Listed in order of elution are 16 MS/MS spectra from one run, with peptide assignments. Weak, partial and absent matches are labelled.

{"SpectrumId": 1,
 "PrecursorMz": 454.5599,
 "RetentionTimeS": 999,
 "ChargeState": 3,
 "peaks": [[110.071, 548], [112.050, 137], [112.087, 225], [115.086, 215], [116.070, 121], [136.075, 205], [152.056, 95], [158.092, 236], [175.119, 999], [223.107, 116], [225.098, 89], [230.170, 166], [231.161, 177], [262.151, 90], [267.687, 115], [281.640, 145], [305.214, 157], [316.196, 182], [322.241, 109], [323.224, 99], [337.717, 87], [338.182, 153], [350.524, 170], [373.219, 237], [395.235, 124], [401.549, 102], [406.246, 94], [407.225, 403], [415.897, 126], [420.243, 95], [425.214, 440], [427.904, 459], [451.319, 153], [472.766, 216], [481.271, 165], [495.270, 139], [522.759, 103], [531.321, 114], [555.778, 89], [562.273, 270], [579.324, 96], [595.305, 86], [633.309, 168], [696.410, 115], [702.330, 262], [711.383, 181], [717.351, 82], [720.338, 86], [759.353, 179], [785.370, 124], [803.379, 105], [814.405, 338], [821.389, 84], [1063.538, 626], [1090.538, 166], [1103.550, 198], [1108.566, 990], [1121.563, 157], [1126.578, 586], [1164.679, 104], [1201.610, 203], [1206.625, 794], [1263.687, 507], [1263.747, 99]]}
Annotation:
110.071: Imm-H
112.087: Imm-R-NH3
136.075: Imm-Y
158.092: y1-NH3
175.119: y1
231.161: b1^2
281.640: y4^2
305.214: whole tag
316.196: b3-H3PO4^2
338.182: y2
420.243: b5-H3PO4^2
425.214: y3
562.273: y4
633.309: y5
702.330: y6-H3PO4
803.379: y7-H3PO4
Sequence: (tmtpro)-RTS(ph)AHSYR, 50% or (tmtpro)-RT(ph)SAHSYR, 50%

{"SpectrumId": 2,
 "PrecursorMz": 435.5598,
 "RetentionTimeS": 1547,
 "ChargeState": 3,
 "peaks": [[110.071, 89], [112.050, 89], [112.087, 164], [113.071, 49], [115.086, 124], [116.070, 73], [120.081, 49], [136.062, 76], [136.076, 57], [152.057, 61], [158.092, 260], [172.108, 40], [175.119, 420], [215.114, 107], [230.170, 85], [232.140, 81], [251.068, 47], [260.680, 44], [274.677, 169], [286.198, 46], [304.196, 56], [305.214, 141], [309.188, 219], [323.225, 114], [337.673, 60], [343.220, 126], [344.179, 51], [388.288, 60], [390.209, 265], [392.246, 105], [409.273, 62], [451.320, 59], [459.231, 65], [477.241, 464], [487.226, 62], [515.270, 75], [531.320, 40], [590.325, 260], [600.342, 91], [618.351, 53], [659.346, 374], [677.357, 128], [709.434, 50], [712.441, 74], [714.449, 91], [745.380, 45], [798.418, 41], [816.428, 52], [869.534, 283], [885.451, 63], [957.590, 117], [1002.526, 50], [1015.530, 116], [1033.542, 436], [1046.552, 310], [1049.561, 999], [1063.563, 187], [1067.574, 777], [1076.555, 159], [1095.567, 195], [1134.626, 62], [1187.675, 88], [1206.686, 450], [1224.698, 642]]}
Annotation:
112.087: Imm-R-NH3
158.092: y1-NH3
175.119: y1
215.114: y2-NH3
232.140: y2
274.677: b2^2
305.214: whole tag
309.188: b3-H3PO4^2
390.209: y4
392.246: b1
459.231: y5-H2O
477.241: y5
531.320: b2-NH3
590.325: y6
659.346: y7-H3PO4
Sequence: (tmtpro)-SRS(ph)LSGTGR, 98%

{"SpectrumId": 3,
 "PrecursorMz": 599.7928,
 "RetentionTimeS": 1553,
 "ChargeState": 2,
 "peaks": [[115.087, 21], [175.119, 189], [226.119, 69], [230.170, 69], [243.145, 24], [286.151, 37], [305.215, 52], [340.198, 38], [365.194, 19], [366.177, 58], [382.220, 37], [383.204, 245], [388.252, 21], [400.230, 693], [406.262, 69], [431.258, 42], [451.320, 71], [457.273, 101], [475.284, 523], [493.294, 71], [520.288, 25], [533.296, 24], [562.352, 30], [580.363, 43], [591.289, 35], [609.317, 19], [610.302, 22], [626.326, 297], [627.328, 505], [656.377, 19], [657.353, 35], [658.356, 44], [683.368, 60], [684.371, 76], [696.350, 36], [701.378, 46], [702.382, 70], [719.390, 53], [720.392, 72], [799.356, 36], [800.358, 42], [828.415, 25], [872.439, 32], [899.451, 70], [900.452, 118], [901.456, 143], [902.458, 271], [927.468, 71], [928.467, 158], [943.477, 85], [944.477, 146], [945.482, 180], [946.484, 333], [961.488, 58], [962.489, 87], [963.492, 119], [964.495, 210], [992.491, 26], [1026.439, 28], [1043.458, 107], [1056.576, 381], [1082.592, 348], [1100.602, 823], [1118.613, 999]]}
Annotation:
175.119: y1
286.151: y2-NH3
305.215: whole tag
382.220: y3-H2O
383.204: y3-NH3
400.230: y3
406.262: b1
475.284: b2-H3PO4
626.326: y5
701.378: b4-H3PO4
799.356: b4
Sequence: (tmtpro)-TS(ph)PEPQR, 98%

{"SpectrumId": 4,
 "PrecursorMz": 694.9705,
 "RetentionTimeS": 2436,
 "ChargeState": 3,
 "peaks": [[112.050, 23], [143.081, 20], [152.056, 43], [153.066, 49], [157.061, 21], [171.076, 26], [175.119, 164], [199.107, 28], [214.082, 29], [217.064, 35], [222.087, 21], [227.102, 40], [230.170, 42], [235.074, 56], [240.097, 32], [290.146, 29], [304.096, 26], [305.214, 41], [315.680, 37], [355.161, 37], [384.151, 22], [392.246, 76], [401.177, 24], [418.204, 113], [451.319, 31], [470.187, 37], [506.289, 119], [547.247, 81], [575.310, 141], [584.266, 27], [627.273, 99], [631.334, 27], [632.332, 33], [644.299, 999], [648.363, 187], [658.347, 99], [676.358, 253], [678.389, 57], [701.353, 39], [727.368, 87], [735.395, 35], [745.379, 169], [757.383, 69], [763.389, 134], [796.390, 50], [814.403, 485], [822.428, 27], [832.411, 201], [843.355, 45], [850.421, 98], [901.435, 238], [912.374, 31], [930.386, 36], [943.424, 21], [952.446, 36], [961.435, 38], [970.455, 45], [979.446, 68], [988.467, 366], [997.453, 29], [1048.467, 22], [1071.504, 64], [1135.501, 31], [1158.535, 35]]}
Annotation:
175.119: y1
199.107: int(PE-CO)
217.064: int(SM(ox)-H2O)
227.102: int(PE)
235.074: int(SM(ox))
290.146: y2
305.214: whole tag
355.161: int(PEQ)
392.246: b1
401.177: y3-NH3
418.204: y3
470.187: int(PEQD)
506.289: b2
547.247: y4
575.310: b3-H3PO4
627.273: y5-NH3
644.299: y5
676.358: b4-H3PO4
757.383: y6
763.389: b5-H3PO4
796.390: y7-H2O
814.403: y7
843.355: b5-H2O
850.421: b6-H3PO4
901.435: y8
930.386: b6-H2O
970.455: y9-H2O
988.467: y9
997.453: b7-H3PO4
1071.504: y10-CH4SO
1135.501: y10
1158.535: y11-CH4SO
Sequence: (tmtpro)-SNS(ph)TSSM(ox)SSGLPEQDR, 90%

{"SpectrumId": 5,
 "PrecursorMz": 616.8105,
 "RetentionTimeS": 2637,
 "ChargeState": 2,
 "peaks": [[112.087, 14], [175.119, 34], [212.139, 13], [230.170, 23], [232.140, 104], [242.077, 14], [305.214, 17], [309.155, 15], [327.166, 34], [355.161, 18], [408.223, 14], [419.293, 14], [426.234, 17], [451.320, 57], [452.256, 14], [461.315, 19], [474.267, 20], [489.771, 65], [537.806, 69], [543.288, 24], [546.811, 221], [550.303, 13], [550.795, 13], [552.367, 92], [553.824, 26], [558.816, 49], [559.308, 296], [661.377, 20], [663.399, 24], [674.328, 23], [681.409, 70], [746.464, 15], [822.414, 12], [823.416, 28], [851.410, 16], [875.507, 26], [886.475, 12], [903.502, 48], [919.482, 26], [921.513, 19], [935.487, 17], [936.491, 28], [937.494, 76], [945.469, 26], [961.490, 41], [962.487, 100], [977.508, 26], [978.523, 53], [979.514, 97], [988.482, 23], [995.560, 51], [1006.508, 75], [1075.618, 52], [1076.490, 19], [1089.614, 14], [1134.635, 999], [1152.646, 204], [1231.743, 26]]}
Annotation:
112.087: Imm-R-NH3
175.119: y1
232.140: y2
305.214: whole tag
452.256: b5-H3PO4^2
461.315: b1
474.267: y4
543.288: y5-H3PO4
661.377: b3-H3PO4
674.328: y6-H3PO4
903.502: b5-H3PO4
Sequence: (tmtpro)-RMS(ph)LEGR, 90%

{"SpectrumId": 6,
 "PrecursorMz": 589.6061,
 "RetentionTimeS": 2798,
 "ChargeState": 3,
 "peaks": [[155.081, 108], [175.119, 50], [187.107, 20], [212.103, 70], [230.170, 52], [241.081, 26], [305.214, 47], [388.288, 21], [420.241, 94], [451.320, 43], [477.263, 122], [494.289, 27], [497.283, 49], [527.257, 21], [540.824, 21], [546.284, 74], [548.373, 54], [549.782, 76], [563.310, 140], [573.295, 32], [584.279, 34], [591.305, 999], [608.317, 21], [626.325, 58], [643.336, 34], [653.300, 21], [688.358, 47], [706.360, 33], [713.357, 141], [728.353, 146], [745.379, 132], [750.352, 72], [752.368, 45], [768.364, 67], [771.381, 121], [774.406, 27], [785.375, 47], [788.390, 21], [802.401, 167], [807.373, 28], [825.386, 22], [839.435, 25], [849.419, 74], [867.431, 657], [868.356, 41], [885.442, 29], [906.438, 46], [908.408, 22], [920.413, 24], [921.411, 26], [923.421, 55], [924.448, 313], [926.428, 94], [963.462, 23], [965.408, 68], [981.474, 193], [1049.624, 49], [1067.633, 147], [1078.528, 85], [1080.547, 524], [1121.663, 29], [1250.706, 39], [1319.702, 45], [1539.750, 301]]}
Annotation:
155.081: int(PG)
187.107: y2-H3PO4
212.103: int(NP)
305.214: whole tag
420.241: b1
477.263: b2
497.283: y5-H3PO4
527.257: int(PGSER)
563.310: a3
573.295: b3-H2O
584.279: int(PGSERG)
591.305: b3
626.325: y6-H3PO4
688.358: b4
713.357: y7-H3PO4
728.353: b5-NH3
745.379: b5
774.406: a6
785.375: b6-NH3
802.401: b6
867.431: y9-H3PO4
868.356: y8
924.448: y10-H3PO4
965.408: y9
981.474: y11-H3PO4
1078.528: y12-H3PO4
Sequence: (tmtpro)-DGNPGGPGSERGPS(ph)V, 98%

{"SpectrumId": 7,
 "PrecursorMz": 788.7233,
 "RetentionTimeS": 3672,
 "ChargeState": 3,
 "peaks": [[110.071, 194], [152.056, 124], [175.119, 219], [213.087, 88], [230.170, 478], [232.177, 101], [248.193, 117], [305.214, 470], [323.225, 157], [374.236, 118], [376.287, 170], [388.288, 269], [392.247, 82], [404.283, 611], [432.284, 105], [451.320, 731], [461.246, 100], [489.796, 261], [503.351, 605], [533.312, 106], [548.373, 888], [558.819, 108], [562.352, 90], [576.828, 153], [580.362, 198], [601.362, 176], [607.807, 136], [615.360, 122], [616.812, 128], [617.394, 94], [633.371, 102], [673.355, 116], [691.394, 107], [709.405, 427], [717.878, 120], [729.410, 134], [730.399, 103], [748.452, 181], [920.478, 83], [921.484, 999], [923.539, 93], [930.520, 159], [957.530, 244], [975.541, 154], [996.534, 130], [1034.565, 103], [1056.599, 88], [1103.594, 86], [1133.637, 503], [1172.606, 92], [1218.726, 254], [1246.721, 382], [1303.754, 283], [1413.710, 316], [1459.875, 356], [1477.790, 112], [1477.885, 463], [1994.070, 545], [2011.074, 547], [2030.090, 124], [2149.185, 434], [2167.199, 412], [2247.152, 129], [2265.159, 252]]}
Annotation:
305.214: whole tag
432.284: b3-H3PO4^2
451.320: y1
461.246: y5^2
489.796: b4-H3PO4^2
533.312: b5-H3PO4^2
562.352: y2-H2O
580.362: y2
616.812: b6-H3PO4^2
673.355: b7-H3PO4^2
691.394: y3-H2O
709.405: y3
921.484: y5
1034.565: y6
1103.594: y7-H3PO4
Sequence: (tmtpro)-K(tmtpro)GS(ph)DSS(ph)IPDEEK(tmtpro), 95%

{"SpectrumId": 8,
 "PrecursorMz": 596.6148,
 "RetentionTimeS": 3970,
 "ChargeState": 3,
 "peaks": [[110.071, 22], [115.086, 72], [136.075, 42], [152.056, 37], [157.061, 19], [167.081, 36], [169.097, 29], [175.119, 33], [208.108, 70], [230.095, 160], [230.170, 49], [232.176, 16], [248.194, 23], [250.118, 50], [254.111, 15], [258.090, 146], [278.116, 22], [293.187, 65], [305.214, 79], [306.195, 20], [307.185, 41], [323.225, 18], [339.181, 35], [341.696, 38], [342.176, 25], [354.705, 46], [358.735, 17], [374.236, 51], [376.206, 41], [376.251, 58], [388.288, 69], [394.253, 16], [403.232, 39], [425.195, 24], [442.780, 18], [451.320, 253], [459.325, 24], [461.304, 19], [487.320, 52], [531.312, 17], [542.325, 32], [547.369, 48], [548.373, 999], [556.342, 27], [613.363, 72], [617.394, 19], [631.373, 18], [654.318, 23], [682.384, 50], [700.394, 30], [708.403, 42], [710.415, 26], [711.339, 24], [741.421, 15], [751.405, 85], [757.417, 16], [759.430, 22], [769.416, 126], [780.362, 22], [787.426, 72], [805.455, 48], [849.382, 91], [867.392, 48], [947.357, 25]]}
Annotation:
305.214: whole tag
354.705: y3^2
403.232: y4^2
451.320: y1
487.320: b2-H3PO4
548.373: y2
631.373: b4-H3PO4
654.318: b3-H2O
708.403: y3
711.339: b4-H2O
805.455: y4
Sequence: (tmtpro)-S(ph)LSGSS(ph)PC(cam)PK(tmtpro), 70% or (tmtpro)-S(ph)LSGS(ph)SPC(cam)PK(tmtpro), 20% or (tmtpro)-S(ph)LS(ph)GSSPC(cam)PK(tmtpro), 5%

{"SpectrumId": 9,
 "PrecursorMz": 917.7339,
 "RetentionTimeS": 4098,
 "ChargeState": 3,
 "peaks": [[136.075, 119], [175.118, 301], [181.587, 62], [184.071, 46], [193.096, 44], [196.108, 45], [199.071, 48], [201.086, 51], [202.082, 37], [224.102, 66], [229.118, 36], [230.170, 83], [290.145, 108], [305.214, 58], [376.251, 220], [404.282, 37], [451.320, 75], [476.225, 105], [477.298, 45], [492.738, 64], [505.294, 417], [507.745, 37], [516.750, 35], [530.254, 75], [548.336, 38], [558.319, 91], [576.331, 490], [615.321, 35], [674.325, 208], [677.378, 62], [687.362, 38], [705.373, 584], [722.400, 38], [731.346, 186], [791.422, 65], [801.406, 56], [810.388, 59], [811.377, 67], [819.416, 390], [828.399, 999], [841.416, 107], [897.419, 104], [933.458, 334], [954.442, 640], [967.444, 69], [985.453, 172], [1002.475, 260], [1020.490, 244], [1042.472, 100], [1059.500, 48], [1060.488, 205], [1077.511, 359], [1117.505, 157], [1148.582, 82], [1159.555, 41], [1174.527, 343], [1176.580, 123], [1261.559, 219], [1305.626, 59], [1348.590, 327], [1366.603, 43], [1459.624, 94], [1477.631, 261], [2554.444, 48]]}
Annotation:
136.075: Imm-Y
175.118: y1
184.071: int(NS-H2O)
201.086: int(EA)
202.082: int(NS)
229.118: int(VE)
290.145: y2
305.214: whole tag
376.251: b1
476.225: y3
477.298: a2
505.294: b2
548.336: a3
558.319: b3-H2O
576.331: b3
674.325: y5
677.378: a4
687.362: b4-H2O
705.373: b4
731.346: y6
791.422: a5
801.406: b5-H2O
810.388: y7-H2O
811.377: y7-NH3
819.416: b5
828.399: y7
897.419: y8-H3PO4
933.458: b6
954.442: y9-H3PO4
1002.475: b7-H2O
1020.490: b7
1059.500: b8-H2O
1060.488: b8-NH3
1077.511: b8
1117.505: y10-H3PO4
1148.582: a9
1159.555: b9-NH3
1174.527: y11-H3PO4
1176.580: b9
1261.559: y12-H3PO4
1305.626: b10
1348.590: y13-H3PO4
1477.631: y14-H3PO4
Sequence: (tmtpro)-AEAENNSGVESSGYGS(ph)PGPTWDR, 99%

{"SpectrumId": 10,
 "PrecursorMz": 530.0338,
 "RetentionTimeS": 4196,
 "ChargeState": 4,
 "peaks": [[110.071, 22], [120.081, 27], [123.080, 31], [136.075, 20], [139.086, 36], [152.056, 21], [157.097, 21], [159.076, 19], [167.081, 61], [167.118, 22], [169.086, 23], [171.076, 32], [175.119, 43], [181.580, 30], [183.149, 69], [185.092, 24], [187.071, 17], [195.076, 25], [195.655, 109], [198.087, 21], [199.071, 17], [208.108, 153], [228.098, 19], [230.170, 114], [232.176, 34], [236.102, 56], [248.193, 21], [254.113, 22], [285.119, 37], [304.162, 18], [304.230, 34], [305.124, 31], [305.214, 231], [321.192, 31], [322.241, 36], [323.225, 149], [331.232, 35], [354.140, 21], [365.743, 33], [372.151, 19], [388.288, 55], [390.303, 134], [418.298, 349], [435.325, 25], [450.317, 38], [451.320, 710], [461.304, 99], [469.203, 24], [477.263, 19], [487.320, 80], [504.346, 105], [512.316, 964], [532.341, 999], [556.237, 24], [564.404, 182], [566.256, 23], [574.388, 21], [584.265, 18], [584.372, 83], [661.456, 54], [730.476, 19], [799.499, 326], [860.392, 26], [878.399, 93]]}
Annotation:
157.097: int(PS-CO)
159.076: int(GT)
167.081: int(PS-H2O)
185.092: int(PS)
305.214: whole tag
331.232: y3^2
365.743: y4-H3PO4^2
390.303: a1
418.298: b1
451.320: y1
504.346: a2
532.341: b2
564.404: y2
661.456: y3
730.476: y4-H3PO4
Sequence: (tmtpro)-INPPSSGGTSSS(ph)PIK(tmtpro), 80%

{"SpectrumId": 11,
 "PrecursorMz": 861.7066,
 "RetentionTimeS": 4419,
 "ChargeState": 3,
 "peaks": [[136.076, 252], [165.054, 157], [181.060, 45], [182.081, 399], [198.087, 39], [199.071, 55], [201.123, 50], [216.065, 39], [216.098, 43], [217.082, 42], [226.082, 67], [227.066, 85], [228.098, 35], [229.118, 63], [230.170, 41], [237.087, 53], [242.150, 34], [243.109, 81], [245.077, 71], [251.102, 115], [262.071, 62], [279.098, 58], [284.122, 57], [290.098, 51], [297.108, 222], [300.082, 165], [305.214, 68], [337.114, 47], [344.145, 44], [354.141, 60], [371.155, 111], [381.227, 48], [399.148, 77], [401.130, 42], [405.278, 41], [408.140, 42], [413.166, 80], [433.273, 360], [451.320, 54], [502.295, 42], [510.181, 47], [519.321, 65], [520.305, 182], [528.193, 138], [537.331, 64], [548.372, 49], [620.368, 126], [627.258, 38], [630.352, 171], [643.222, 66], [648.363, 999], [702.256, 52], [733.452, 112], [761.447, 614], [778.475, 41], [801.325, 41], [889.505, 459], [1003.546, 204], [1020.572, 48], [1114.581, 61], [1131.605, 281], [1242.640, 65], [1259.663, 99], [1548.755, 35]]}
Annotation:
136.076: Imm-Y
182.081: y1
198.087: int(SQ-H2O)
201.123: int(DL-CO)
216.098: int(SQ)
217.082: int(ED-CO)
227.066: int(ED-H2O)
229.118: int(DL)
242.150: int(QI)
243.109: int(QN)
245.077: int(ED)
279.098: y2-H2O
290.098: int(SSD)
297.108: y2
305.214: whole tag
344.145: int(DLD)
405.278: a1
408.140: y3-H2O
433.273: b1
502.295: b2-H2O
520.305: b2
620.368: a3
630.352: b3-H2O
648.363: b3
733.452: a4
761.447: b4
889.505: b5
1003.546: b6
1114.581: b7-NH3
1131.605: b7
1242.640: b8-NH3
1259.663: b8
1548.755: b11
Sequence: (tmtpro)-QSQIQNQQSSDLDS(ph)DVEDY, 65% or (tmtpro)-QSQIQNQQS(ph)SDLDSDVEDY, 15% or (tmtpro)-QSQIQNQQSS(ph)DLDSDVEDY, 15%

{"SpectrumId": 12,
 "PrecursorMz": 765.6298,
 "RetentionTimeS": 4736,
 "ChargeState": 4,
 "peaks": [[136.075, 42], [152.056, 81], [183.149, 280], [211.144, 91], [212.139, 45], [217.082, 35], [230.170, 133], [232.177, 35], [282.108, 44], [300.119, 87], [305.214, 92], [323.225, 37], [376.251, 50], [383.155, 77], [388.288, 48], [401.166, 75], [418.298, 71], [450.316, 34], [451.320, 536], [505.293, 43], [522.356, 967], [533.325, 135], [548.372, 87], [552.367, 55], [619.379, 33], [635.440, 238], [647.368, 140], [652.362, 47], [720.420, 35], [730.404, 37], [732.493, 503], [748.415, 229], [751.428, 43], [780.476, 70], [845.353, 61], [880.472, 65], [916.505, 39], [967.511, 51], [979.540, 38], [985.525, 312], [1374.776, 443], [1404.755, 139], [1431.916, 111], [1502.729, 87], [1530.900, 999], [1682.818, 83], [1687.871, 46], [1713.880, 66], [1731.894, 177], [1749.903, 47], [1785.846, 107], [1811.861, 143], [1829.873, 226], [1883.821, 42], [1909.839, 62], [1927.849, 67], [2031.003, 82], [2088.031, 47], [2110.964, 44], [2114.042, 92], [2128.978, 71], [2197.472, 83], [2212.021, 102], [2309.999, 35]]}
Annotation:
183.149: int(PI-CO)
211.144: int(PI)
217.082: int(DT)
282.108: int(PSD-H2O)
300.119: int(PSD)
305.214: whole tag
401.166: int(PSDT)
418.298: b1
451.320: y1
522.356: y2
533.325: b2
619.379: a3
635.440: y3
647.368: b3
720.420: a4
730.404: y11^2
732.493: y4
748.415: b4
916.505: b6
985.525: b7-H3PO4
1502.729: b11-H3PO4
1829.873: b14-H3PO4
1909.839: b14-H2O
1927.849: b14
2128.978: b17-H3PO4
2309.999: b18-H2O
Sequence: (tmtpro)-LDNTPAS(ph)PPRS(ph)PTEPSDTPIAK(tmtpro), 65% or (tmtpro)-LDNTPAS(ph)PPRSPT(ph)EPSDTPIAK(tmtpro), 15% or (tmtpro)-LDNTPAS(ph)PPRSPTEPS(ph)DTPIAK(tmtpro), 5%

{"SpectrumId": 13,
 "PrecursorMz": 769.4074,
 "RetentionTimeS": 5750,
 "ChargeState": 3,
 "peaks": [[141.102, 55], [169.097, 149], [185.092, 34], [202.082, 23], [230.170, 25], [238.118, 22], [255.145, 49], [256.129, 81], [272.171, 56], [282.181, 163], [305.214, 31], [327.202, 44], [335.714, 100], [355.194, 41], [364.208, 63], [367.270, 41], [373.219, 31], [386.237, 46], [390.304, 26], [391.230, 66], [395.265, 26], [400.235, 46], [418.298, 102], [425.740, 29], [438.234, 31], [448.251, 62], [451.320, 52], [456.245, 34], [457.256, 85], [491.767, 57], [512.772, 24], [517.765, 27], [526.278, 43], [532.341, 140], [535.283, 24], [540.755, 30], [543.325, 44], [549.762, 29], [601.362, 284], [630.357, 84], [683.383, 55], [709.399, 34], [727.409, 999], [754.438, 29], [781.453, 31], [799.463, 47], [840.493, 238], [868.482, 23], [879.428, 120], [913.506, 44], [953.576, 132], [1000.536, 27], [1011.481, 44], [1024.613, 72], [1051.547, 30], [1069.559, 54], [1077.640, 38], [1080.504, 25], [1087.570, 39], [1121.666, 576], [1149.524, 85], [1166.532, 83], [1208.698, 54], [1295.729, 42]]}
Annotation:
141.102: int(PA-CO)
169.097: int(PA)
185.092: int(SP)
202.082: int(NS)
238.118: int(SPA-H2O)
255.145: y2-NH3
256.129: int(SPA)
272.171: y2
282.181: int(PAL)
305.214: whole tag
364.208: y7^2
373.219: y3
390.304: a1
395.265: int(PALL)
418.298: b1
456.245: int(PSAVT)
532.341: b2
543.325: y5
601.362: b3-H3PO4
630.357: y6
709.399: y7-H2O
727.409: y7
799.463: b5-H3PO4
840.493: y8
879.428: b5-H2O
913.506: b6-H3PO4
953.576: y9
1000.536: b7-H3PO4
1011.481: b6
1024.613: y10
1080.504: b7-H2O
1087.570: b8-H3PO4
1121.666: y11
1208.698: y12
1295.729: y13
Sequence: (tmtpro)-LNS(ph)PTNSSPALLPSAVTPR, 99%

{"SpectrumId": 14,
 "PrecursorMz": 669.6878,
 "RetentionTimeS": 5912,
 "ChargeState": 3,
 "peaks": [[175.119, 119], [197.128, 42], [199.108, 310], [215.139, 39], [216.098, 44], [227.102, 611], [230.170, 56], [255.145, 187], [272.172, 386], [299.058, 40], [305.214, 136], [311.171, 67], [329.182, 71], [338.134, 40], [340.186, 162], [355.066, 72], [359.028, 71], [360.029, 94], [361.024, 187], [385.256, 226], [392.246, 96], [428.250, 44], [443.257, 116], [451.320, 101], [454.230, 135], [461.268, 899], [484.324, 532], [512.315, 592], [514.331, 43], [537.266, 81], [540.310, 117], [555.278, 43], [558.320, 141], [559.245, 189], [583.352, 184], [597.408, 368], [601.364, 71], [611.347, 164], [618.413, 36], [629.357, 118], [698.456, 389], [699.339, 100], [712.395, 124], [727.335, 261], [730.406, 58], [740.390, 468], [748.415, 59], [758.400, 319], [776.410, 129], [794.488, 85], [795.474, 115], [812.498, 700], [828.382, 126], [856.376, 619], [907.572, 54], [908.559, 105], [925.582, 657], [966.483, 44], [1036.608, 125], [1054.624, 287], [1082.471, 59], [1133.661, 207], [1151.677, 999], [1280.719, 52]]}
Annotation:
175.119: y1
197.128: int(TI-H2O)
199.108: int(EP-CO)
215.139: int(TI)
216.098: int(NT)
227.102: int(EP)
255.145: y2-NH3
272.172: y2
305.214: whole tag
311.171: int(LNT-H2O)
329.182: int(LNT)
340.186: int(PEL)
385.256: y3
392.246: b1
428.250: int(NTIV)
454.230: int(PELN)
461.268: b2-H3PO4
484.324: y4
555.278: int(PELNT)
558.320: b3-H3PO4
559.245: b2
597.408: y5
629.357: b4-H3PO4
698.456: y6
699.339: a4
727.335: b4
758.400: b5-H3PO4
794.488: y7-H2O
795.474: y7-NH3
812.498: y7
828.382: a5
856.376: b5
907.572: y8-H2O
908.559: y8-NH3
925.582: y8
1036.608: y9-H2O
1054.624: y9
1082.471: b7
1133.661: y10-H2O
1151.677: y10
1280.719: y11
Sequence: (tmtpro)-SS(ph)PAEPELNTIVIPR, 98%

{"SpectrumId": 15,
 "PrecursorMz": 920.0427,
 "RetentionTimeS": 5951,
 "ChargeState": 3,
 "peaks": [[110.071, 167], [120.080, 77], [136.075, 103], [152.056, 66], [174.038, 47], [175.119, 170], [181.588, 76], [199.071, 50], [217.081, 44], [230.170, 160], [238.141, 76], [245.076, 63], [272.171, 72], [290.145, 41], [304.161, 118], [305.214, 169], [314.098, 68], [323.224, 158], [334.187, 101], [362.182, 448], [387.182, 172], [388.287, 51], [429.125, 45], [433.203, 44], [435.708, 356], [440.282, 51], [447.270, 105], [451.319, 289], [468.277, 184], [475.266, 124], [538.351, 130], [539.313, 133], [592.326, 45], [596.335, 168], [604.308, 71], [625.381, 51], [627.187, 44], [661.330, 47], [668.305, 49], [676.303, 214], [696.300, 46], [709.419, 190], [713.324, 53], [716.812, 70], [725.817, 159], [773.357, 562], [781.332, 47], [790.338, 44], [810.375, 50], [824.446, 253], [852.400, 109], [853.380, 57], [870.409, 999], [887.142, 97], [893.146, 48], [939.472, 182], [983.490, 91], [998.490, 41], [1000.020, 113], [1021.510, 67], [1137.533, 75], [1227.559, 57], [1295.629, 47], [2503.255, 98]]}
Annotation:
136.075: Imm-Y
175.119: y1
217.081: int(ED-CO)
245.076: int(ED)
304.161: y2
305.214: whole tag
387.182: y6^2
433.203: y3
435.708: y7^2
440.282: a1
468.277: b1
539.313: b2
596.335: b3
676.303: y5
696.300: int(PPGWEE)
709.419: b4
773.357: y6
824.446: b5
852.400: y7-H2O
853.380: y7-NH3
870.409: y7
939.472: b6
983.490: y8
1137.533: b8-H3PO4
1227.559: y10
Sequence: (tmtpro)-YAGLDDT(ph)DS(ph)EDELPPGWEER, 99%

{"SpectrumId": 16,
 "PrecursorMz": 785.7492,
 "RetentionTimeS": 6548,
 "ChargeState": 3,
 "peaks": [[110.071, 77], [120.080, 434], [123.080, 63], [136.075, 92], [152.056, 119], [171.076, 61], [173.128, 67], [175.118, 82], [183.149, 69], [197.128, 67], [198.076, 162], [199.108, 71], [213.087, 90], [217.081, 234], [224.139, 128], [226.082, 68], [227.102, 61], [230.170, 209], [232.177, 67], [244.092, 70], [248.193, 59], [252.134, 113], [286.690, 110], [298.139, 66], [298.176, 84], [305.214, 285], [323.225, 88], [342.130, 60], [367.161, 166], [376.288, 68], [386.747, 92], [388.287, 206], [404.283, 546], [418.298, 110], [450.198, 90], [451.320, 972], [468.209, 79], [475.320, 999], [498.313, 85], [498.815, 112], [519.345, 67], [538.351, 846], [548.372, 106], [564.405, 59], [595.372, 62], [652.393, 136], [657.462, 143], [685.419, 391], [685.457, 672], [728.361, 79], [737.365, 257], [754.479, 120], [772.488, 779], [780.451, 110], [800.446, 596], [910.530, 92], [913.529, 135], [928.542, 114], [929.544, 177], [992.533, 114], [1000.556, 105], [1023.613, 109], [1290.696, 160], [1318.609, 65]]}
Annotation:
120.080: Imm-F
217.081: int(DT)
298.176: int(PLS)
305.214: whole tag
376.288: a1
404.283: b1
451.320: y1
475.320: b2
538.351: y2
657.462: a4
685.419: y3
685.457: b4
754.479: b5-H2O
772.488: b5
800.446: y4
913.529: y5
928.542: b7-H3PO4
1000.556: y6
Sequence: (tmtpro)-VAPLSSS(ph)LDTSLDFSK(tmtpro), 60% or (tmtpro)-VAPLSS(ph)SLDTSLDFSK(tmtpro), 35%

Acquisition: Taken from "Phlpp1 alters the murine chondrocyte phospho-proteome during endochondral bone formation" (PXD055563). Taxon: Mus musculus. Conditions of this sample: material: chondrocytes; extract: phosphopeptide enriched (Fe-NTA); fraction: 03. The proteins underwent trypsin digestion. The mass spectrometer was Orbitrap Fusion Lumos.